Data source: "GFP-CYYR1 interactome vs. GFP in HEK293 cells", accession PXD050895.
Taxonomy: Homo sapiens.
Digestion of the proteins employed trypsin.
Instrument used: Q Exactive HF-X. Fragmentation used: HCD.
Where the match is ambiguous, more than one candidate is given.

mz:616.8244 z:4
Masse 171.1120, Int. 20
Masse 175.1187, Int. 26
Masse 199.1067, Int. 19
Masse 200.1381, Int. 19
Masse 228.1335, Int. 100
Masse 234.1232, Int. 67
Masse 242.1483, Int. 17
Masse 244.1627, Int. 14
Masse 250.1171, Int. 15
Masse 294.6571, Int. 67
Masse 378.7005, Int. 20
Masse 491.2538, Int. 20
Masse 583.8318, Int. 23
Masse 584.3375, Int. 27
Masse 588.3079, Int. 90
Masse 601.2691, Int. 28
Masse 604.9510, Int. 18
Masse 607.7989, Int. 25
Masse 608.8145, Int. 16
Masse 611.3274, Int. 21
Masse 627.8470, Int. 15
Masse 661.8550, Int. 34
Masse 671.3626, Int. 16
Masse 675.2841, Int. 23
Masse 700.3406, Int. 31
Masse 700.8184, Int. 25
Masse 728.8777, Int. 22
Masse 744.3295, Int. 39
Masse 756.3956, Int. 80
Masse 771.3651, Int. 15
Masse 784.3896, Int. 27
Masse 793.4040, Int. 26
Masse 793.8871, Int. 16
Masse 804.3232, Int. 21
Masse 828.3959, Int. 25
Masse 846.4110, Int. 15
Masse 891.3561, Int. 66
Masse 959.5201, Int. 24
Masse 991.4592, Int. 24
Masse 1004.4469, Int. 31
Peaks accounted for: y1 at 175.1187, y5 at 491.2538, y6 at 588.3079, y6++ at 294.6571, y8 at 756.3956, y8++ at 378.7005, b12++ at 611.3274, b13++ at 661.8550
Rank 1: STHLKTPASGLQTPTSTPAPGSATR 90%
Modified residues: none
Formula: C104H174N32O37
Theoretical neutral mass: 2463.2718 Da
Precursor error: -1.3 ppm
Matched intensity: 29%
Cleavages seen: 6 of 24
Observed mass: 2463.268 Da
Stretches of unproven order: S1-Q12, P14-T17, P18-A19, G21-T24
Probably co-isolated: INISEGNCPER (2+), giving b2 at 228.1335, y6 at 675.2841, y7 at 804.3232, y8 at 891.3561, y9 at 1004.4469